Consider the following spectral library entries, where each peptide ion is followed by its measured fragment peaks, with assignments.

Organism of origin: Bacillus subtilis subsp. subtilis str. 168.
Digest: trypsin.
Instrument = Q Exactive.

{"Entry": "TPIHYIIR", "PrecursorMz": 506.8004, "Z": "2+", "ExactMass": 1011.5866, "MZ": [110.0719, 120.0813, 128.5809, 129.1025, 130.0869, 136.0756, 143.0017, 147.1127, 155.0817, 166.0619, 171.1128, 173.1293, 175.1193, 183.1502, 187.2407, 192.0690, 194.0646, 199.1088, 201.1235, 203.1188, 210.4718, 210.4978, 211.1441, 224.0411, 228.1705, 251.1241, 251.1514, 273.1330, 288.2039, 291.8205, 294.1819, 301.1309, 304.8732, 348.2036, 351.2085, 401.2885, 407.7517, 414.2137, 484.7900, 564.3514, 635.6110, 701.4116, 814.4915, 911.5471], "y": [556, 355, 38, 189, 78, 88, 37, 116, 77, 58, 448, 196, 409, 327, 40, 839, 304, 384, 166, 179, 53, 230, 83, 110, 86, 87, 122, 45, 116, 39, 125, 80, 67, 47, 153, 155, 96, 92, 52, 852, 37, 1000, 329, 120], "annotation": ["immonium H", "", "", "", "", "immonium Y", "", "", "", "", "a2+", "", "y1+", "internal-PI-CO", "", "", "", "b2+", "", "", "", "", "internal-PI", "", "", "", "internal-IH", "internal-HY-CO", "y2+", "", "b3-H2O+", "internal-HY", "", "internal-PIH", "y5++", "y3+", "y6++", "internal-IHY", "", "y4+", "", "y5+", "y6+", "y7+"]}
Reliability: 0.99

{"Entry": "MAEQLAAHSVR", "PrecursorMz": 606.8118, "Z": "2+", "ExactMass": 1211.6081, "MZ": [101.0714, 102.0555, 110.0719, 114.3707, 120.0812, 129.1027, 130.0690, 130.0863, 133.4192, 136.0764, 140.0709, 147.1131, 150.9891, 157.1337, 167.0557, 175.0905, 175.1193, 185.0927, 185.1287, 197.1292, 201.0879, 203.0848, 203.1041, 210.0822, 213.0860, 215.1393, 221.0851, 224.0410, 231.0981, 239.0942, 241.1561, 262.1418, 268.1664, 286.1762, 295.1042, 299.0643, 329.1465, 332.1311, 361.2202, 397.2086, 409.1755, 432.7397, 460.1880, 477.0533, 496.7654, 498.2774, 505.1933, 517.2260, 547.8329, 548.9665, 569.3157, 581.2252, 632.2501, 640.3573, 676.8203, 696.2512, 733.2991, 753.4352, 797.2996, 881.4968, 926.3456, 963.3933, 1009.3713, 1027.3854], "y": [26, 69, 199, 26, 31, 119, 70, 102, 35, 49, 38, 141, 39, 1000, 71, 186, 109, 50, 444, 28, 80, 140, 222, 317, 89, 47, 29, 167, 191, 183, 33, 59, 122, 88, 25, 49, 40, 57, 77, 31, 100, 30, 59, 25, 29, 67, 28, 79, 37, 27, 150, 164, 51, 247, 31, 101, 95, 199, 479, 103, 135, 224, 33, 316], "annotation": ["immonium Q", "immonium E", "immonium H", "", "", "", "", "", "", "", "", "", "", "", "", "a2+", "y1+", "", "", "", "", "b2+", "", "", "", "", "", "", "", "", "", "", "", "", "", "", "internal-AEQ", "b3+", "y3+", "", "", "y8-NH3++", "b4+", "", "y9-H2O++", "y4+", "", "", "", "", "y5+", "", "", "y6+", "", "", "", "y7+", "", "y8+", "", "", "", ""]}
Reliability: 0.99

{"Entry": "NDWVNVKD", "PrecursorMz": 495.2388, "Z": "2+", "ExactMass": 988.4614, "MZ": [102.0551, 110.0713, 120.0813, 126.8375, 127.0500, 129.0667, 129.1025, 130.0641, 130.0866, 132.0813, 136.0757, 136.1259, 138.0912, 141.1013, 143.0448, 147.1136, 157.0608, 159.0918, 169.0970, 170.0606, 175.1183, 184.0715, 185.0553, 186.1231, 197.1285, 199.1783, 202.0824, 211.8099, 213.0501, 214.1192, 215.1394, 216.1361, 220.9371, 225.1247, 228.1691, 230.0770, 243.1338, 245.1136, 262.1396, 274.1188, 274.1877, 302.1126, 312.0976, 313.1880, 338.6881, 342.7145, 361.2072, 371.1336, 382.1083, 395.1964, 400.1972, 416.1566, 436.2524, 475.2514, 516.3023, 574.3240, 579.3217, 612.3699, 613.3668, 628.3436, 676.3702, 683.4089, 747.4128, 760.3954], "y": [27, 84, 80, 24, 27, 29, 1000, 25, 27, 28, 185, 24, 63, 74, 57, 69, 49, 392, 56, 34, 72, 148, 110, 73, 117, 30, 164, 198, 66, 160, 376, 28, 29, 36, 62, 164, 71, 40, 269, 44, 86, 45, 77, 94, 87, 28, 77, 34, 30, 33, 100, 81, 27, 126, 37, 164, 39, 89, 129, 85, 166, 30, 38, 86], "annotation": ["", "", "", "", "", "", "", "", "", "", "", "", "", "", "", "", "", "immonium W", "", "", "", "", "", "", "", "", "a2+", "", "b2-NH3+", "", "", "", "", "", "", "b2+", "", "y2-NH3+", "y2+", "", "", "", "", "internal-VNV", "", "", "y3+", "", "", "", "internal-WVN", "b3+", "", "y4+", "", "y5+", "", "", "", "", "", "", "", "y6+"]}
Reliability: 0.99